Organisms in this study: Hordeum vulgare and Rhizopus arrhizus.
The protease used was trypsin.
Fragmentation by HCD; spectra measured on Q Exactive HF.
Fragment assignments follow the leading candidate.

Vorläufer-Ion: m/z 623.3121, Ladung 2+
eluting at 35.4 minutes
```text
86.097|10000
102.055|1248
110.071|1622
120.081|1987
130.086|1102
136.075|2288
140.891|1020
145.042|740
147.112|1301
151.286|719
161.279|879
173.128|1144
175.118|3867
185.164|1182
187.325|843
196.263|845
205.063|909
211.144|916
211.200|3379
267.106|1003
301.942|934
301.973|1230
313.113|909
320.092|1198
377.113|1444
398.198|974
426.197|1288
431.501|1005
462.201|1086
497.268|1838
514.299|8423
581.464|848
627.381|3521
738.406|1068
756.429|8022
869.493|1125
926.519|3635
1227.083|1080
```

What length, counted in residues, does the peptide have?
It has 11 residues.

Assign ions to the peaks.
y1 at 175.118; y4 at 514.299; y5 at 627.381; y6 at 756.429; y7 at 869.493; y8 at 926.519; b3 at 320.092; b4 at 377.113; y4-NH3 at 497.268; y6-H2O at 738.406; b4-CH4SO at 313.113; b5-CH4SO at 426.197; M(+15.99)G internal at 205.063; IP internal at 211.144; L/I immonium at 86.097; E immonium at 102.055

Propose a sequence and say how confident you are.
GDM(+15.99)GIEIPLER
Confidence: 99%

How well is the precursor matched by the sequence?
m/z (calc) = 623.3108; error = +2.1 ppm.